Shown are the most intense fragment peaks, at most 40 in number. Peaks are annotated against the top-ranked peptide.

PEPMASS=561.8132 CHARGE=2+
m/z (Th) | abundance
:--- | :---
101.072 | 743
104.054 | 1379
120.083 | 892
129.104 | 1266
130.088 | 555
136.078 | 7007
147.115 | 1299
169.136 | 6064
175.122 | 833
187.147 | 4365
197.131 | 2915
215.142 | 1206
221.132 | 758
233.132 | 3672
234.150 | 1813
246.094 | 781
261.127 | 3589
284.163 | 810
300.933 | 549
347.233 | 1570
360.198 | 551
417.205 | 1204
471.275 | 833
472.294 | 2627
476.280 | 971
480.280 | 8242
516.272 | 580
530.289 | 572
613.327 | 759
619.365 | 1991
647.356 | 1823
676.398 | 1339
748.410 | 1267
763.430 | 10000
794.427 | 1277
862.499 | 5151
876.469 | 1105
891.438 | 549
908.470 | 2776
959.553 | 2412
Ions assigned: 147.115 y1 | 234.150 y2 | 347.233 y3 | 476.280 y4 | 676.398 y6 | 763.430 y7 | 862.499 y8 | 959.553 y9 | 480.280 y9²⁺ | 261.127 b2 | 360.198 b3 | 129.104 y1-H2O | 130.088 y1-NH3 | 471.275 y9-H2O²⁺ | 233.132 a2 | 169.136 int. PV-CO | 197.131 int. PV | 284.163 int. PVS | 417.205 int. SSLE | 613.327 int. PVSSLE | 136.078 immonium Y
Proposed peptide: YPVSSLEISK
Match confidence: 99%
Theoretical neutral mass: 1121.5968 Da; Precursor mass error: +13.4 ppm; Cleavages seen: 8 of 9; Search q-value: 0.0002; Precursor neutral mass: 1121.612 Da
Further peaks fit a co-eluting peptide: MNQEFPSIR [z=2] - 175.122 y1 | 246.094 b2 | 472.294 y4 | 619.365 y5 | 748.410 y6 | 876.469 y7

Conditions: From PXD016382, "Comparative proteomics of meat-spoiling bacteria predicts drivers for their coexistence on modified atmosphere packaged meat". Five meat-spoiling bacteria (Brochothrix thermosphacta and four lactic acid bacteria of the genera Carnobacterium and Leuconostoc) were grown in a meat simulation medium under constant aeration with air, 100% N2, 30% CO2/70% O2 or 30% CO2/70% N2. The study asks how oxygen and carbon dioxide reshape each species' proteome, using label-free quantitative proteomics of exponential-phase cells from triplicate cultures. Sample details: material: bacterial cells; medium: meat simulation medium; time: exponential growth phase. The digesting enzyme was trypsin. Spectra were acquired by HCD fragmentation; the instrument was Q Exactive HF-X.